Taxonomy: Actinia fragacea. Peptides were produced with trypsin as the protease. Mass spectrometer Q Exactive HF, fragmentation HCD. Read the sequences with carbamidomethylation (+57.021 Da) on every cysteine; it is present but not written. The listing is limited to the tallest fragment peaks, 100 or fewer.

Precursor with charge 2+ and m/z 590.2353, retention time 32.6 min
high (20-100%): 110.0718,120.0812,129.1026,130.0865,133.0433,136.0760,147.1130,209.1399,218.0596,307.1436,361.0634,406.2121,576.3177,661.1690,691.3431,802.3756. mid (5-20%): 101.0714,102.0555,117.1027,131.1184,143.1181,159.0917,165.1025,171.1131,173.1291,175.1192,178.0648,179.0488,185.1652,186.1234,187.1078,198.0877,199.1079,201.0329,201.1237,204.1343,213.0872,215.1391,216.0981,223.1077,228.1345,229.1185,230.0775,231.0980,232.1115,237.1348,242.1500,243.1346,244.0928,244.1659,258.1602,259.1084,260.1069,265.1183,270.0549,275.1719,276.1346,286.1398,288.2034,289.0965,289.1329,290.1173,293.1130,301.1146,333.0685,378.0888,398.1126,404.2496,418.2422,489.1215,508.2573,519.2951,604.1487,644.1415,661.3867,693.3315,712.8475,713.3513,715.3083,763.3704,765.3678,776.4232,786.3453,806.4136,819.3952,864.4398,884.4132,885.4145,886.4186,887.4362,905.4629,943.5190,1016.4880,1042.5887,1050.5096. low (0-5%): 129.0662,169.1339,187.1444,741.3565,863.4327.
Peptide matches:
1. CGCQ(-17.03)DGLVCK | 75%
Measured neutral mass: 1178.456 Da
Ion assignments:
- y(1)-H2O+, 129.10
- y(1)-NH3+, 130.09
- a(1)+, 133.04
- y(1)+, 147.11
- b(2)+, 218.06
- DGL internal, 286.14
- y(2)-H2O+, 289.13
- y(2)-NH3+, 290.12
- y(2)+, 307.14
- b(3)+, 378.09
- y(3)+, 406.21
- b(4)+, 489.12
- y(4)+, 519.30
- y(5)+, 576.32
- b(5)+, 604.15
- b(6)-NH3+, 644.14
- b(6)+, 661.17
- y(6)+, 691.34
- y(7)+, 802.38